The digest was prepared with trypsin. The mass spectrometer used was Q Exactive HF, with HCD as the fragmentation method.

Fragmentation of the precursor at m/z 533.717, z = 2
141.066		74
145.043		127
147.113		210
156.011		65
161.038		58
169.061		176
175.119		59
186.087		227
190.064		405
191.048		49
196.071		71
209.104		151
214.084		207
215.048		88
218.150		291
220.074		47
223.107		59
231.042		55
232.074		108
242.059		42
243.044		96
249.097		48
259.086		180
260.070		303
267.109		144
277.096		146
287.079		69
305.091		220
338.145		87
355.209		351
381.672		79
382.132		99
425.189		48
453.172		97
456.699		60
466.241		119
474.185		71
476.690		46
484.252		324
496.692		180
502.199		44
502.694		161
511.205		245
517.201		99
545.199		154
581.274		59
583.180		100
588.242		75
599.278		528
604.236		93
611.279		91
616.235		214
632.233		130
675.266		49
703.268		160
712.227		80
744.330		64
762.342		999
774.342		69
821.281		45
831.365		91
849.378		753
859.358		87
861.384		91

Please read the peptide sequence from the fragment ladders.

Given a precursor m/z of 533.717 and a charge of 2+, the neutral mass equals 1065.419 Da.

y ions: C-terminus first, starting mass water plus a proton (19.018):
y1 147.113: +128.095 = K
y2 218.150: +71.037 = A
y3 355.209: +137.059 = H
y4 484.252: +129.043 = E
y5 599.278: +115.026 = D
y6 762.342: +163.064 = Y
y7 849.378: +87.036 = S
Final y -> MH+: 217.05 = C(+57.02) with the terminal +57.02

The b series goes from the N-terminus, and its starting value is a proton (1.007):
b 305.091: +304.084 = a gap that this step does not resolve
b 583.180: +278.089 = perhaps D + Y, or F + M, or M + M(+15.99) (order unknown)
b 712.227: +129.047 = E
From the last b ion to the whole peptide (MH+, less water): 336.19 = a gap that this step does not resolve

It matches [Carbamidomethyl]-C[Carbamidomethyl]SYDEHAK, which is 1065.419 Da by calculation.

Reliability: 90%
Labelled peaks: 147.113 -> y1, 190.064 -> a1, 209.104 -> HA internal, 218.150 -> y2, 249.097 -> EH-H2O internal, 267.109 -> EH internal, 277.096 -> a2, 287.079 -> b2-H2O, 305.091 -> b2, 338.145 -> EHA internal, 355.209 -> y3, 381.672 -> y6²⁺, 425.189 -> y7²⁺, 453.172 -> DEHA internal, 466.241 -> y4-H2O, 484.252 -> y4, 545.199 -> YDEH internal, 583.180 -> b4, 599.278 -> y5, 712.227 -> b5, 744.330 -> y6-H2O, 762.342 -> y6, 831.365 -> y7-H2O, 849.378 -> y7